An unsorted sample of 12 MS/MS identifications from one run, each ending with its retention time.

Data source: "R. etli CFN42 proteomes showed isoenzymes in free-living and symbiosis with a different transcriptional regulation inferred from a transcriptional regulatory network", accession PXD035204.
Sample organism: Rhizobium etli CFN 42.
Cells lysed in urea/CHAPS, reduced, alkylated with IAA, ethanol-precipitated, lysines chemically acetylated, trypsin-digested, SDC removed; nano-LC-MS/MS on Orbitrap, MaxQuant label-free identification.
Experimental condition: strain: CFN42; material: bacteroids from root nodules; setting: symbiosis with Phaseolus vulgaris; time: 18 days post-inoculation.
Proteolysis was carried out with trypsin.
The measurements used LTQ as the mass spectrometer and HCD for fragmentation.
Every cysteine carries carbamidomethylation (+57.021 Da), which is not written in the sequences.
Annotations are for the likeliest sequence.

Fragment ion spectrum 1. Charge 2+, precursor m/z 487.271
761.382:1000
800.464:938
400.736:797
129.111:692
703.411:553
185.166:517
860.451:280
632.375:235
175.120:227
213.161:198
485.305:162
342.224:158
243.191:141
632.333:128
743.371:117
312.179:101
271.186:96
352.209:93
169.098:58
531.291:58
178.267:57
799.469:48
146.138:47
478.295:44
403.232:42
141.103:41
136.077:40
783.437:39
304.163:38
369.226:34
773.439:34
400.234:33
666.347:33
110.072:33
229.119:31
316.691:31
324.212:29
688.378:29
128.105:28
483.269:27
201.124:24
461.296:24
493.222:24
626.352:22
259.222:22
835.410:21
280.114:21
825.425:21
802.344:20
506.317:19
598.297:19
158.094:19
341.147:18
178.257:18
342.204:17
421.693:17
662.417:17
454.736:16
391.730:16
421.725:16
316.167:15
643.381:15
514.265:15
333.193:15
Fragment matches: y(1) = 175.120 | y(2) = 304.163 | y(3) = 403.232 | y(4) = 531.291 | y(5) = 632.333 | y(6) = 761.382 | y(7) = 860.451 | b(2) = 213.161 | b(3) = 342.204 | y(1)-NH3 = 158.094 | y(4)-NH3 = 514.265 | y(6)-H2O = 743.371 | y(7)-H2O++ = 421.725 | a(2) = 185.166
What it could be:
  IVETQVER, 99%
Elution time: 38.4 minutes

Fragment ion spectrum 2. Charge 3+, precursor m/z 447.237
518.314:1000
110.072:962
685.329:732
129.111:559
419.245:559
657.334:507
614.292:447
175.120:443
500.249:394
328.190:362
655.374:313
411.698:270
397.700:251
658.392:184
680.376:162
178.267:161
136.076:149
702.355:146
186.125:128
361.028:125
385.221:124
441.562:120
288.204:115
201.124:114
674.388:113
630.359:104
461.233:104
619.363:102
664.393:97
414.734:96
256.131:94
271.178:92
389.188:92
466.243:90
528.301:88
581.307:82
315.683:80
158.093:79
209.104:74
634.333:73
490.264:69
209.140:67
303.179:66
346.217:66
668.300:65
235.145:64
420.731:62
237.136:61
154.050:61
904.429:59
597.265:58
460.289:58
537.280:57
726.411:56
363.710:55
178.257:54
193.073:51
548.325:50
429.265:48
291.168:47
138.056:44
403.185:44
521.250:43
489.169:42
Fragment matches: y(1) = 175.120 | y(2) = 288.204 | y(3) = 419.245 | y(4) = 518.314 | y(5) = 655.374 | y(5)++ = 328.190 | y(6) = 726.411 | y(6)++ = 363.710 | y(7)++ = 420.731 | b(3) = 385.221 | b(4) = 500.249 | b(5) = 614.292 | b(6) = 685.329 | b(7)++ = 411.698 | b(8)++ = 461.233 | y(1)-NH3 = 158.093 | y(2)-NH3 = 271.178 | b(5)-NH3 = 597.265 | b(6)-NH3 = 668.300 | b(7)-NH3++ = 403.185 | b(8)-NH3 = 904.429 | a(6) = 657.334 | p-NH3+++ = 441.562 | internal AH = 209.104 | internal HV-CO = 209.140 | internal HV = 237.136 | H immonium = 110.072
What it could be:
  RLDDNAHVMLR, 99%
Elution time: 51.0 minutes

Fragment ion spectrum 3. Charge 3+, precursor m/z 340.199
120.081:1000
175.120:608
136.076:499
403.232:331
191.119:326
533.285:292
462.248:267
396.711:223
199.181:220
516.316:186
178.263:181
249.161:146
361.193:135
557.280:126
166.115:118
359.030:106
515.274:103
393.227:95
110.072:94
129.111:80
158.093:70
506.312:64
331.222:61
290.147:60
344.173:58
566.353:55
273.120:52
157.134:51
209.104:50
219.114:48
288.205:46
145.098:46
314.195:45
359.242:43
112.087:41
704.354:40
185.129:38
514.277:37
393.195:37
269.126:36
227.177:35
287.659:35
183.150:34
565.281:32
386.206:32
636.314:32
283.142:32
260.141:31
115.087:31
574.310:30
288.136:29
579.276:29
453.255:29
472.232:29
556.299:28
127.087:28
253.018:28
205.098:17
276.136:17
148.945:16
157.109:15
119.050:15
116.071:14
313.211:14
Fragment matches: y(1) = 175.120 | y(2) = 331.222 | y(2)++ = 166.115 | y(5) = 574.310 | y(5)++ = 287.659 | y(6)++ = 361.193 | y(7)++ = 396.711 | y(8)++ = 453.255 | b(2) = 227.177 | y(1)-H2O = 157.109 | y(1)-NH3 = 158.093 | y(2)-H2O = 313.211 | y(2)-NH3 = 314.195 | y(5)-H2O = 556.299 | y(5)-NH3 = 557.280 | y(6)-NH3 = 704.354 | a(2) = 199.181 | internal IA-CO = 157.134 | internal IA = 185.129 | internal AF-CO = 191.119 | internal FG = 205.098 | internal AF = 219.114 | internal AFG = 276.136 | R-NH3 immonium = 112.087 | F immonium = 120.081
What it could be:
  LIAFGADRR, 99%
Elution time: 56.5 minutes

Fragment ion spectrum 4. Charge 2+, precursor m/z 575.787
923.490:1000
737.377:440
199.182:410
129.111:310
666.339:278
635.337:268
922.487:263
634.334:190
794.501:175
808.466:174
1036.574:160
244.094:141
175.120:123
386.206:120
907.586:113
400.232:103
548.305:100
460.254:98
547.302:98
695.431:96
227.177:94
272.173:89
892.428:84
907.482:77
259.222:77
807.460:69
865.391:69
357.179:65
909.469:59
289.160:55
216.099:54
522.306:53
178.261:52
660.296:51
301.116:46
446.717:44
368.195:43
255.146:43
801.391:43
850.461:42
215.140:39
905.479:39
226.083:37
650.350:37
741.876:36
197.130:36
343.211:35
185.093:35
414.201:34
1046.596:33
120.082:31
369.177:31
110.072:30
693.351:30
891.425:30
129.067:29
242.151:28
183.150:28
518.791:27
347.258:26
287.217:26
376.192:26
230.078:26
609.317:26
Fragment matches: y(1) = 175.120 | y(4) = 609.317 | y(5) = 666.339 | y(6) = 737.377 | y(7) = 850.461 | y(8) = 907.482 | b(2) = 129.067 | b(3) = 244.094 | b(4) = 301.116 | b(5) = 414.201 | b(3)-H2O = 226.083 | a(3) = 216.099 | a(5) = 386.206 | internal GDG = 230.078 | internal GLA = 242.151 | internal DGLA = 357.179 | F immonium = 120.082
What it could be:
  AGDGLAGTFWR, 99%
Elution time: 119.0 minutes

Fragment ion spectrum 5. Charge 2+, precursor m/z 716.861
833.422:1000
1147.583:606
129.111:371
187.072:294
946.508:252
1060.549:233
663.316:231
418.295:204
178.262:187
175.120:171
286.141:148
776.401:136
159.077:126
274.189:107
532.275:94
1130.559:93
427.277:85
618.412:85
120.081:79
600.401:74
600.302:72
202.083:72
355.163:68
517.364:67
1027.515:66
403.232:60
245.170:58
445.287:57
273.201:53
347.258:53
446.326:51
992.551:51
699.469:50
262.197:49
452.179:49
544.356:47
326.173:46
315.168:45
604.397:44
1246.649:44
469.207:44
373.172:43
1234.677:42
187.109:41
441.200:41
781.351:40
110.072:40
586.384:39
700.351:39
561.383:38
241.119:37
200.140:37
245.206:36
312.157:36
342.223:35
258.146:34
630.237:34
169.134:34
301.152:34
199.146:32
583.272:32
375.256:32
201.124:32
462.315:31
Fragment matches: y(1) = 175.120 | y(2) = 274.189 | y(3) = 403.232 | y(4) = 532.275 | y(5) = 663.316 | y(6) = 776.401 | y(7) = 833.422 | y(8) = 946.508 | y(9) = 1060.549 | y(10) = 1147.583 | y(11) = 1246.649 | b(2) = 187.072 | b(3) = 286.141 | b(4) = 373.172 | b(6) = 600.302 | y(10)-NH3 = 1130.559 | b(4)-H2O = 355.163 | b(5)-H2O = 469.207 | b(6)-NH3 = 583.272 | a(2) = 159.077 | a(3) = 258.146 | internal VS = 187.109 | internal SN = 202.083 | internal VSN = 301.152 | internal SNL = 315.168
What it could be:
  DAVSNLGLMEEVR, 99%
Elution time: 136.1 minutes

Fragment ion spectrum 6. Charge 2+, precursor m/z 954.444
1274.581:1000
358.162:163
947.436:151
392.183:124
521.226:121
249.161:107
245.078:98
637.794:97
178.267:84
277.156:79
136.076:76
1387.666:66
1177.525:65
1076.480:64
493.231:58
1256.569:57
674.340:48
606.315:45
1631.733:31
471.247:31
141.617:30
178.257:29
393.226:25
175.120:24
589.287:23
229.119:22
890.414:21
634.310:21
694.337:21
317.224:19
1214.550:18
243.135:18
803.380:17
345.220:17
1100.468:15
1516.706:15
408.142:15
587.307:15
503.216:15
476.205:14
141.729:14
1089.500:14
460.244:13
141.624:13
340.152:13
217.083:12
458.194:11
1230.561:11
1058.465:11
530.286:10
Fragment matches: y(1) = 175.120 | y(3) = 393.226 | y(4) = 530.286 | y(5) = 587.307 | y(6) = 674.340 | y(7) = 803.380 | y(8) = 890.414 | y(9) = 947.436 | y(10) = 1076.480 | y(11) = 1177.525 | y(12) = 1274.581 | y(12)++ = 637.794 | y(13) = 1387.666 | y(13)++ = 694.337 | y(14) = 1516.706 | y(15) = 1631.733 | b(2) = 277.156 | b(3) = 392.183 | b(4) = 521.226 | b(5) = 634.310 | y(10)-H2O = 1058.465 | y(12)-H2O = 1256.569 | b(4)-H2O = 503.216 | a(2) = 249.161 | a(4) = 493.231 | a(5) = 606.315 | internal SE = 217.083 | internal LD = 229.119 | internal EL = 243.135 | internal DE = 245.078 | internal LDE-H2O = 340.152 | internal LDE = 358.162 | internal LDEL = 471.247 | Y immonium = 136.076
What it could be:
  YLDELPTEGSESGHAFR, 99%
Elution time: 94.9 minutes

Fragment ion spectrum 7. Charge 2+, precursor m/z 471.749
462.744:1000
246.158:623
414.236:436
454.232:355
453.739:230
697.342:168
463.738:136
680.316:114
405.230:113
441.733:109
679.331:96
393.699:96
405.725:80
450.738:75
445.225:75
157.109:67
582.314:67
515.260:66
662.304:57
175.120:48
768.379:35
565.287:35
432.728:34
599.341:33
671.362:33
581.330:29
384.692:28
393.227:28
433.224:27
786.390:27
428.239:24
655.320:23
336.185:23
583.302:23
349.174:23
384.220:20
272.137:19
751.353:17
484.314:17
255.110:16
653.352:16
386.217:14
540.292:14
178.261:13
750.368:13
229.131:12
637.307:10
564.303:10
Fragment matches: y(1) = 175.120 | y(2) = 246.158 | y(5) = 515.260 | y(6) = 671.362 | y(6)++ = 336.185 | y(7)++ = 414.236 | b(2) = 272.137 | b(3) = 428.239 | b(5) = 582.314 | b(6) = 697.342 | b(6)++ = 349.174 | b(7) = 768.379 | b(7)++ = 384.692 | y(1)-H2O = 157.109 | y(2)-NH3 = 229.131 | y(6)-H2O = 653.352 | y(7)-H2O++ = 405.230 | y(7)-NH3++ = 405.725 | b(2)-NH3 = 255.110 | b(5)-H2O = 564.303 | b(5)-NH3 = 565.287 | b(6)-H2O = 679.331 | b(6)-NH3 = 680.316 | b(7)-H2O = 750.368 | b(7)-NH3 = 751.353 | p-H2O++ = 462.744
What it could be:
  DRRPGDAR, 99%
Elution time: 24.2 minutes

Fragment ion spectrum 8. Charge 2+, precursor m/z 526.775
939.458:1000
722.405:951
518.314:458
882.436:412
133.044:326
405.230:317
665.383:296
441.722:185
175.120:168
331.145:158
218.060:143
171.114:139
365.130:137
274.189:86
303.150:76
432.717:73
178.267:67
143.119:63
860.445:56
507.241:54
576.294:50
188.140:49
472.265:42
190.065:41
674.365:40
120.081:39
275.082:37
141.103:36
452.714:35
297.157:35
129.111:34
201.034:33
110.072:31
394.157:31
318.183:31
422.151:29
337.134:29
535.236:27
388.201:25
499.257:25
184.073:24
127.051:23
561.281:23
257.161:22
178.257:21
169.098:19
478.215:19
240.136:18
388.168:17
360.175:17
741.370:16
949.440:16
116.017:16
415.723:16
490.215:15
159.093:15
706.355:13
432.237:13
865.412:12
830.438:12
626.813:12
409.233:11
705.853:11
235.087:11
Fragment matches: y(1) = 175.120 | y(2) = 274.189 | y(3) = 405.230 | y(4) = 518.314 | y(5) = 665.383 | y(6) = 722.405 | y(7) = 882.436 | y(7)++ = 441.722 | y(8) = 939.458 | b(2) = 171.114 | b(3) = 331.145 | b(4) = 388.168 | b(5) = 535.236 | y(2)-NH3 = 257.161 | y(3)-NH3 = 388.201 | y(7)-NH3 = 865.412 | a(2) = 143.119 | a(3) = 303.150 | a(4) = 360.175 | a(5) = 507.241 | internal GC-CO = 190.065 | internal GC = 218.060 | internal GCG = 275.082 | internal GFI = 318.183 | internal CGF = 365.130 | internal GCGF = 422.151 | internal CGFI = 478.215 | F immonium = 120.081 | C(cam) immonium = 133.044
What it could be:
  LGCGFIMVR, 99%
Elution time: 111.1 minutes

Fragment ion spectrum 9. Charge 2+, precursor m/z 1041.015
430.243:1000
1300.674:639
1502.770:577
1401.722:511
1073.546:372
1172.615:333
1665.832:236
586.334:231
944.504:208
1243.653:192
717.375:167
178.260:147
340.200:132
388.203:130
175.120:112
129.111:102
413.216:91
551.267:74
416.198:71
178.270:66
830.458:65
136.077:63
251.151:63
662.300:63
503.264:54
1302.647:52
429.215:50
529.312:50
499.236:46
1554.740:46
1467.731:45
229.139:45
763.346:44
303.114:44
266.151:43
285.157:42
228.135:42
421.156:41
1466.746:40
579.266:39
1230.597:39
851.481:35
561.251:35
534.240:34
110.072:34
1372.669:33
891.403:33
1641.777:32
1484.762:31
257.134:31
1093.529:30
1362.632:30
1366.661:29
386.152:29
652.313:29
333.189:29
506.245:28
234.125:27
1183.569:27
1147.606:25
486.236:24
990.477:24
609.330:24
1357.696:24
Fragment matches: y(1) = 175.120 | y(3) = 333.189 | y(4) = 430.243 | y(5) = 529.312 | y(6) = 586.334 | y(7) = 717.375 | y(8) = 830.458 | y(9) = 944.504 | y(10) = 1073.546 | y(11) = 1172.615 | y(12) = 1243.653 | y(13) = 1300.674 | y(14) = 1401.722 | y(15) = 1502.770 | y(16) = 1665.832 | b(4) = 303.114 | b(5) = 416.198 | b(6) = 579.266 | y(4)-NH3 = 413.216 | y(15)-H2O = 1484.762 | b(6)-H2O = 561.251 | b(7)-H2O = 662.300 | b(8)-H2O = 763.346 | b(10)-H2O = 891.403 | b(11)-H2O = 990.477 | a(5) = 388.203 | a(6) = 551.267 | internal NL = 228.135 | Y immonium = 136.077
What it could be:
  GMGGLYTTGAVENLMGVPGTR, 99%
Elution time: 157.5 minutes

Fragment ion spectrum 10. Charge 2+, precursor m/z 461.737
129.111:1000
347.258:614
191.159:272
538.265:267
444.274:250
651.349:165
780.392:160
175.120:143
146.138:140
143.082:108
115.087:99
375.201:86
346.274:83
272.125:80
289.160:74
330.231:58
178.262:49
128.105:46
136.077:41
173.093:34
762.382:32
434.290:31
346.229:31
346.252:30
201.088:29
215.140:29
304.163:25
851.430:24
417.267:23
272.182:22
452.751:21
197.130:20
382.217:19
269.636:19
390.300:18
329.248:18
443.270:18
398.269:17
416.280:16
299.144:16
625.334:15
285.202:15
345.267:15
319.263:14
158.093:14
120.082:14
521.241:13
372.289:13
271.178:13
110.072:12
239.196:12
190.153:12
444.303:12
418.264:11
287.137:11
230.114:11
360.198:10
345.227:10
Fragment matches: y(1) = 175.120 | y(2) = 304.163 | y(3) = 375.201 | y(4) = 538.265 | y(4)++ = 269.636 | y(5) = 651.349 | y(6) = 780.392 | y(7) = 851.430 | b(2) = 143.082 | b(3) = 272.125 | y(1)-NH3 = 158.093 | y(2)-NH3 = 287.137 | y(4)-NH3 = 521.241 | y(6)-H2O = 762.382 | a(2) = 115.087 | Y immonium = 136.077
What it could be:
  AAEIYAER, 99%
Elution time: 41.8 minutes

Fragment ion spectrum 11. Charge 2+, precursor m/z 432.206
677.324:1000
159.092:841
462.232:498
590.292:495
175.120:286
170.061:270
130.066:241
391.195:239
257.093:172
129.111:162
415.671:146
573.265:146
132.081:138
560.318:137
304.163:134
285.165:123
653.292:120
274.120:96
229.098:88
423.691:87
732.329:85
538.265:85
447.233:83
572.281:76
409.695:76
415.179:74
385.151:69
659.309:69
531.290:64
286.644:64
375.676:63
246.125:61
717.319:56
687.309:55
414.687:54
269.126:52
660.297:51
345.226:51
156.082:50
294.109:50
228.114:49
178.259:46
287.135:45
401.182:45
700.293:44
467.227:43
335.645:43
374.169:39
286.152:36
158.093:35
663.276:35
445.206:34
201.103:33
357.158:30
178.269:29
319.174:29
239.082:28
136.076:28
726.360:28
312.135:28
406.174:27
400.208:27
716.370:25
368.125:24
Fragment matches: y(1) = 175.120 | y(2) = 304.163 | y(3) = 391.195 | y(4) = 462.232 | y(5) = 590.292 | y(6) = 677.324 | b(2) = 274.120 | y(1)-NH3 = 158.093 | y(2)-H2O = 286.152 | y(2)-NH3 = 287.135 | y(3)-NH3 = 374.169 | y(4)-NH3 = 445.206 | y(5)-H2O = 572.281 | y(5)-NH3 = 573.265 | y(5)-H2O++ = 286.644 | y(6)-H2O = 659.309 | y(6)-NH3 = 660.297 | b(3)-NH3 = 385.151 | a(2) = 246.125 | p-NH3++ = 423.691 | W immonium = 159.092
What it could be:
  WSQASER, 99%
Elution time: 29.3 minutes

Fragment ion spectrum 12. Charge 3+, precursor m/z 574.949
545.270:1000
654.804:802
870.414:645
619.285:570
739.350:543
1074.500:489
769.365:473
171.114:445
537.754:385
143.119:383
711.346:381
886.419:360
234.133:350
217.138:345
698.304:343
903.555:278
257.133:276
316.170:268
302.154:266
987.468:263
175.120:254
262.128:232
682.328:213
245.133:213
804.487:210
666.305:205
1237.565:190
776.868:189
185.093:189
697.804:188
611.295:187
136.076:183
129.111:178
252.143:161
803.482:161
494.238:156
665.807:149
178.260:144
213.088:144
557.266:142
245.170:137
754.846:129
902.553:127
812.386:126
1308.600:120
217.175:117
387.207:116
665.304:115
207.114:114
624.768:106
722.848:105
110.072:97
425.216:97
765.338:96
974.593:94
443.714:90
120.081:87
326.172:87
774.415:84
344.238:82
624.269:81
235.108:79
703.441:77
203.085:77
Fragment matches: y(1) = 175.120 | y(5) = 545.270 | y(6) = 682.328 | y(7) = 739.350 | y(8) = 886.419 | y(8)++ = 443.714 | y(9) = 987.468 | y(9)++ = 494.238 | y(10) = 1074.500 | y(10)++ = 537.754 | y(11) = 1237.565 | y(11)++ = 619.285 | y(12) = 1308.600 | y(12)++ = 654.804 | y(13)++ = 711.346 | y(14)++ = 776.868 | y(15)++ = 812.386 | b(2) = 171.114 | b(3) = 302.154 | y(6)-NH3 = 665.304 | a(2) = 143.119 | internal PS = 185.093 | internal AM = 203.085 | internal AY-CO = 207.114 | internal ML-CO = 217.138 | internal AY = 235.108 | internal ML = 245.133 | internal AML = 316.170 | internal AMLA = 387.207 | H immonium = 110.072 | F immonium = 120.081 | Y immonium = 136.076
What it could be:
  VAMLAYSTFGHPSGER, 99%
Elution time: 94.9 minutes